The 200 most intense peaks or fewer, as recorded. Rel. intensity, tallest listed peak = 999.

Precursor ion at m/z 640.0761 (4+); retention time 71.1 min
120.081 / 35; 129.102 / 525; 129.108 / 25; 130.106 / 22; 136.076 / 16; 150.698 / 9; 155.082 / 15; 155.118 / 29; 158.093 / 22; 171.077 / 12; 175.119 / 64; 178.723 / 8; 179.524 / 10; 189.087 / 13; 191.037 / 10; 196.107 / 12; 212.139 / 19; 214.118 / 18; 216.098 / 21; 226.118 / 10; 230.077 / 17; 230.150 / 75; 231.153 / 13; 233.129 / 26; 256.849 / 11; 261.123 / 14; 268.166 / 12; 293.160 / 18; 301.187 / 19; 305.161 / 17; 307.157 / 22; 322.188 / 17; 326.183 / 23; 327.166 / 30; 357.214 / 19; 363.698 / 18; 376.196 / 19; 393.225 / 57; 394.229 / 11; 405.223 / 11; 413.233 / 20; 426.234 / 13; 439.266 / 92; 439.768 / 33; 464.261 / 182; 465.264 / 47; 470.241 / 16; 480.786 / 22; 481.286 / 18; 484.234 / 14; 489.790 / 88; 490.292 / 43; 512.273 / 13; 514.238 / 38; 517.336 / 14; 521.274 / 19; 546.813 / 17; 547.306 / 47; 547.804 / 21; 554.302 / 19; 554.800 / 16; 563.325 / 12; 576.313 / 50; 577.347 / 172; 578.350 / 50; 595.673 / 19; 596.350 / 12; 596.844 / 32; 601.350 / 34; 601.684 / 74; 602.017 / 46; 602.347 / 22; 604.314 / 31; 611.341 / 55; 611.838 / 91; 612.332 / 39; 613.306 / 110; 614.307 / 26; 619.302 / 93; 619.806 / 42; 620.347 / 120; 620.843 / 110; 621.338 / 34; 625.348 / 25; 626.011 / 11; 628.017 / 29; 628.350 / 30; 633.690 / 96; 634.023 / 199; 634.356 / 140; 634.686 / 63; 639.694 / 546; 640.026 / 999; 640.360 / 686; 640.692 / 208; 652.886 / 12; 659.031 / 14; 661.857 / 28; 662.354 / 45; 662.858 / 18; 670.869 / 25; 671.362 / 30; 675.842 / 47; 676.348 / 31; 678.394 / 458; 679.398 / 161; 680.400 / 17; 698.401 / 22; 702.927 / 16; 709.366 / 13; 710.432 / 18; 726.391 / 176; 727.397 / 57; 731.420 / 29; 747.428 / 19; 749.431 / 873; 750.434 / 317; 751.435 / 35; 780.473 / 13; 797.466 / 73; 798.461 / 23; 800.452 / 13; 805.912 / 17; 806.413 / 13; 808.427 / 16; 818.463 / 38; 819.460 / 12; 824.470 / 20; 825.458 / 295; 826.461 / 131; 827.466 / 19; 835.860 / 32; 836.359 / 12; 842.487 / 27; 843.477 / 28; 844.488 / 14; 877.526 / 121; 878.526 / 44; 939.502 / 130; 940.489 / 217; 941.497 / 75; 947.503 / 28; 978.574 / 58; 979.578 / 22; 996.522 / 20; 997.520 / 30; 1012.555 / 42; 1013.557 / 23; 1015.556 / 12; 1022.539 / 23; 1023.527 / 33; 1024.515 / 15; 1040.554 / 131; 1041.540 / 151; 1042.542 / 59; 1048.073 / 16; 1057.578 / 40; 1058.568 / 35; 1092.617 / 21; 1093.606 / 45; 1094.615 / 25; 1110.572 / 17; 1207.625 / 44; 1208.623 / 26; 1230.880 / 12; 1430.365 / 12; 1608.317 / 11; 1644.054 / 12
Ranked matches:
#1 DKSM[Oxidation]RSVFVGNIPYEATEEKLK: fairly high
Modifications: oxidation on M4
Elemental formula: C112H181N29O37S
Monoisotopic mass: 2556.2894 Da
Share of listed intensity explained: 11%
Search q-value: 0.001
From protein: Cleavage stimulation factor subunit 2 isoform X1 (LOC113505766, A0A7E5WU60)
Residues: 14-35
Species: Trichoplusia ni
Neutral mass: 2556.275 Da
Explained peaks: 120.081 is immonium F; 129.102 is y1-H2O; 130.106 is y1-H2O iso1; 136.076 is immonium Y; 226.118 is b2-H2O; 484.234 is b8++; 517.336 is y4; 604.314 is y10++; 619.302 is b11++; 619.806 is b11++ iso1; 675.842 is b12++; 676.348 is b12++ iso1; 709.366 is y12-NH3++; 747.428 is y6; 800.452 is y7-H2O; 805.912 is b14++; 806.413 is b14++ iso1; 818.463 is y7; 819.460 is y7 iso1; 947.503 is y8; 1040.554 is y18++; 1110.572 is y9; 1207.625 is y10; 1208.623 is y10 iso1

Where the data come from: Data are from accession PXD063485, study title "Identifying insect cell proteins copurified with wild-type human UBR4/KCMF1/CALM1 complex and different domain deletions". Source species: Trichoplusia ni. Proteins were subjected to digestion with Asp-N. Acquired on Orbitrap Exploris 480 with HCD.